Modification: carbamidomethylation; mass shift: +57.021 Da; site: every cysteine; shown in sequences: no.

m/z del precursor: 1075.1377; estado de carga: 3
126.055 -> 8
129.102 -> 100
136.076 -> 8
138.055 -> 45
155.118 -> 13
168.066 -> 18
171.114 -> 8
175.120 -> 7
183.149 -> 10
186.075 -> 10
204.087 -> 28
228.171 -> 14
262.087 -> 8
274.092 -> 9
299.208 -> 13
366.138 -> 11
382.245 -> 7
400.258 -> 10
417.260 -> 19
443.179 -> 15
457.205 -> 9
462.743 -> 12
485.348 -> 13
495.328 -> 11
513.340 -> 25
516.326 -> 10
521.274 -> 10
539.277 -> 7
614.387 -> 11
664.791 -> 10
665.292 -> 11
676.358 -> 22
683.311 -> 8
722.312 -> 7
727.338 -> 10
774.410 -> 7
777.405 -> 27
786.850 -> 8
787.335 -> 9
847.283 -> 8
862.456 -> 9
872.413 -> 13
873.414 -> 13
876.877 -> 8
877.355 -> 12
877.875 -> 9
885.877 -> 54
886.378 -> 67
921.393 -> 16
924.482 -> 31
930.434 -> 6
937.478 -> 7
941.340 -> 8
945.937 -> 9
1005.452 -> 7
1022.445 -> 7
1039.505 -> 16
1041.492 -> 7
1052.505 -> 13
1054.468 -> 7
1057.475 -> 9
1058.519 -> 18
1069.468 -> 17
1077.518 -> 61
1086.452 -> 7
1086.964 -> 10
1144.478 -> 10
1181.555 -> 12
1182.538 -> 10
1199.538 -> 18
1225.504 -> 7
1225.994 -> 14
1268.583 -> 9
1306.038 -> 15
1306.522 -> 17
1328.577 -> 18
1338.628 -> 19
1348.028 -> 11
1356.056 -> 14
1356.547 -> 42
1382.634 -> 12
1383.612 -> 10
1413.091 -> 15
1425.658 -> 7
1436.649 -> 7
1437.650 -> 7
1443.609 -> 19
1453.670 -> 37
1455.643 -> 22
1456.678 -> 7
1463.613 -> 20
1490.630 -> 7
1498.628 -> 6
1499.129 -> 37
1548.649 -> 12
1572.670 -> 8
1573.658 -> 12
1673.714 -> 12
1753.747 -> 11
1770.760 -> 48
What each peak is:
417.260: y3 +NRK
516.326: y4 +V
676.358: y5 +C
777.405: y6 +T
924.482: y7 +F
462.743: y7²⁺
1039.505: y8 +D
1199.538: y9 +C
1328.577: y10 +E
664.791: y10²⁺
1443.609: y11 +D
722.312: y11²⁺
1572.670: y12 +E
1673.714: y13 +T
1770.760: y14 +P
885.877: y14²⁺
921.393: y15²⁺ +A
1086.452: y18²⁺ +ESN
1225.504: y20²⁺ +YD
1356.056: y22²⁺ +TC
1498.628: y25²⁺ +ATI
228.171: b2 +KV
299.208: b3 +A
400.258: b4 +T
513.340: b5 +I
614.387: b6 +T
774.410: b7 +C
937.478: b8 +Y
1052.505: b9 +D
1181.555: b10 +E
1268.583: b11 +S
1382.634: b12 +N
1453.670: b13 +A
727.338: b13²⁺
129.102: y1-H2O
1753.747: y14-NH3
876.877: y14-H2O²⁺
877.355: y14-NH3²⁺
382.245: b4-H2O
495.328: b5-H2O
683.311: b12-NH3²⁺
1436.649: b13-NH3
485.348: a5
1069.468: precursor-NH3³⁺
171.114: int(VA)
262.087: int(TC)
443.179: int(PTED)
136.076: immonium Y
665.292: y10²⁺ isotope
886.378: y14²⁺ isotope
1356.547: y22²⁺ isotope
1437.650: b13-NH3 isotope
Sequence: KVATITCYDESNAPTEDECDFTCVNRK (prob. 0.99)
Calculated monoisotopic mass: 3222.3904 Da | Error: +0.3 ppm | Share of listed intensity explained: 59% | Bond coverage: 23 of 26 | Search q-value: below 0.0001 | Protein's organism: Dicentrarchus labrax | Observed mass: 3222.391 Da

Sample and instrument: The sample under study is from Dicentrarchus labrax. Recorded for this sample: material: blood serum. For digestion, trypsin was used. Data acquired on Orbitrap Exploris 480.